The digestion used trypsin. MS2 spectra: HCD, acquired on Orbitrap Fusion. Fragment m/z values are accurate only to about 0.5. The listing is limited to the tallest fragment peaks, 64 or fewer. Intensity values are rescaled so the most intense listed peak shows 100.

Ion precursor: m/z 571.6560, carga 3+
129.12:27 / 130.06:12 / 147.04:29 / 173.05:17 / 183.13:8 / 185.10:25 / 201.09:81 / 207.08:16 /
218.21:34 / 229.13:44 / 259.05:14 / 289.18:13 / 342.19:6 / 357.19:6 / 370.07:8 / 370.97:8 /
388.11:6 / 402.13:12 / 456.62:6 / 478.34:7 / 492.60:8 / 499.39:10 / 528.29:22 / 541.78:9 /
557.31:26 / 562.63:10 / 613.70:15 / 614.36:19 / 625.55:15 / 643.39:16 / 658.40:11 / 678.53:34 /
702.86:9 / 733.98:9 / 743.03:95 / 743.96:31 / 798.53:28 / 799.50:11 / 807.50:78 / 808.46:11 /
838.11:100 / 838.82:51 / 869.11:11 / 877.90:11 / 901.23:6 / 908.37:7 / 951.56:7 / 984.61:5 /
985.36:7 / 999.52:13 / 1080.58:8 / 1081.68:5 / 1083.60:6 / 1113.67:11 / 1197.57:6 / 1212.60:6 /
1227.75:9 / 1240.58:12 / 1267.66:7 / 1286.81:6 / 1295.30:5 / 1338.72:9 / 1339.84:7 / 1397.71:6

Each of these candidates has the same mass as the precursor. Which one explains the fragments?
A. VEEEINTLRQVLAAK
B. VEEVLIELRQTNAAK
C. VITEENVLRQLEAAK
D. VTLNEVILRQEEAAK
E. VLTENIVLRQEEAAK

A (VEEEINTLRQVLAAK). Tally of matched b and y ions: 13 for A, 10 for B, 6 for C, 8 for D and 6 for E.

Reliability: 99%
Assigned peaks: y(1) = 147.04, y(2) = 218.21, y(3) = 289.18, y(4) = 402.13, y(9) = 999.52, y(10) = 1113.67, y(10)^2 = 557.31, y(11)^2 = 614.36, y(12)^2 = 678.53, y(13)^2 = 743.03, y(14)^2 = 807.50, b(2) = 229.13, b(10) = 1212.60, y(1)-H2O = 129.12, y(12)-NH3 = 1338.72, y(13)-H2O^2 = 733.98, a(2) = 201.09, y(12)-NH3 iso1 = 1339.84